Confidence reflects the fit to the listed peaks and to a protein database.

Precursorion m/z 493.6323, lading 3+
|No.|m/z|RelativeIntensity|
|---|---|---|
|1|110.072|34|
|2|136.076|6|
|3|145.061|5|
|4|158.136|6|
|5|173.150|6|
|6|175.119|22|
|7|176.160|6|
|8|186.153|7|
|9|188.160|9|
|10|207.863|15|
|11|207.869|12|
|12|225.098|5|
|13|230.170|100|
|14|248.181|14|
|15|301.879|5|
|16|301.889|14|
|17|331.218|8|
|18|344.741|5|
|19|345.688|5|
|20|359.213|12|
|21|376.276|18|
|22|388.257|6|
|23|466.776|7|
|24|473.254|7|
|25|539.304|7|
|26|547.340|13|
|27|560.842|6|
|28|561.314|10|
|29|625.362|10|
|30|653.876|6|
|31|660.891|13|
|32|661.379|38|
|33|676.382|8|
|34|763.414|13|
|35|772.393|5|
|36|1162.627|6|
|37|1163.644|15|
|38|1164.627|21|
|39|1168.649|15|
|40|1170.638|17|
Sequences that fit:
1. [+229.1629]-EK[+229.1629]SEGNK[+229.1629]	near certain
Modified residues: a TMT 6/10/11-plex tag on the N-terminus, a TMT 6/10/11-plex tag on K2 and a TMT 6/10/11-plex tag on K7; Elemental formula: C55[13C]12H114N13[15N]3O20; Mass error: +2.8 ppm; Intensity explained: 35%; Bonds covered: 5 of 6; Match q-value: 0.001; Source protein: Chromobox protein homolog 5 (Cbx5, Q61686); Organism: Mus musculus; Observed mass: 1477.875 Da
Annotation: 376.276 is y1, 547.340 is y3, 676.382 is y4, 763.414 is y5, 560.842 is y6^2, 359.213 is b1, 466.776 is b4^2, 331.218 is a1, 230.170 is tag ion

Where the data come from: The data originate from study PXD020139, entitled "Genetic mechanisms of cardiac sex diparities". The sample was prepared from Mus musculus. The study examines sex differences in mouse heart proteomes across the genetically diverse Collaborative Cross founder strains, in four core genotypes mice separating hormonal from chromosomal effects, and in embryonic day 9.5 hearts. Adult hearts were quantified with TMT 10-plex sets mixing sexes and strains or genotypes; embryonic hearts were analysed label-free. Sample details: material: heart; mixed conditions: sexes and strains or genotypes in one TMT set; fraction: 3. Digestion: trypsin. Run on Q Exactive HF, fragmented with HCD.